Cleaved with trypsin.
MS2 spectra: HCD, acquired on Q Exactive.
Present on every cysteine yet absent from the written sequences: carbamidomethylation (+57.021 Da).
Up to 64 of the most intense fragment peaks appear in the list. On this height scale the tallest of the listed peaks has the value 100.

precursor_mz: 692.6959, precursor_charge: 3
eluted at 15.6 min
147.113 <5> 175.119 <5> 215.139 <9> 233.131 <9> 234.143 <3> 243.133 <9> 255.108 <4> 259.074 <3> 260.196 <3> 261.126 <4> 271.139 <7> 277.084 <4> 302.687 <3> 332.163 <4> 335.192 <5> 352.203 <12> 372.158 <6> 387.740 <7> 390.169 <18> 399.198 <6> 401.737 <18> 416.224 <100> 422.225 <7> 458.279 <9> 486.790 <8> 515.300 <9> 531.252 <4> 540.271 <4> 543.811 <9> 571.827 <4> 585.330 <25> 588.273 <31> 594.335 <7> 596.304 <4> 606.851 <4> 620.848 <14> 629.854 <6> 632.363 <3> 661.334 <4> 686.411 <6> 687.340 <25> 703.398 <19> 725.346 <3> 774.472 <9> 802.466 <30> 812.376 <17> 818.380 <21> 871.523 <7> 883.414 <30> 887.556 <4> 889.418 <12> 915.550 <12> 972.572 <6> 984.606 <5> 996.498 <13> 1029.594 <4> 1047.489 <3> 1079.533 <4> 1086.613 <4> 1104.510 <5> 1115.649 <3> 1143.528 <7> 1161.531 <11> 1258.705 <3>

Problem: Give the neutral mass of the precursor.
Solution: The m/z less the proton mass (1.00728), all multiplied by 3, is 2075.066 Da.

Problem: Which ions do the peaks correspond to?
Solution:
mz,ion
175.119,y1 +R
416.224,y4 +PSG
531.252,y5 +D
588.273,y6 +G
687.340,y7 +V
818.380,y8 +M
889.418,y9 +A
1047.489,y11 +GT
1104.510,y12 +G
1161.531,y13 +G
422.225,b4
632.363,b6 +PI
703.398,b7 +A
352.203,b7^2
802.466,b8 +V
401.737,b8^2
915.550,b9 +L
458.279,b9^2
972.572,b10 +G
486.790,b10^2
1029.594,b11 +G
515.300,b11^2
1086.613,b12 +G
543.811,b12^2
594.335,b13^2 +T
1258.705,b14 +A
629.854,b14^2
399.198,y4-NH3
1143.528,y13-H2O
585.330,b13-H2O^2
620.848,b14-H2O^2
774.472,a8
887.556,a9

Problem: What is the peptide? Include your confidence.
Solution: {"AGHRPIAVLGGGTAMVGDPSGR": 0.99}
Probably mixed in: AAQMLGKPIESLK, 2+, precursor 693.39. Ions: y1 147.113, y2 260.196, b3 271.139, y6 686.411, y8 871.523, y9 984.606, y10 1115.649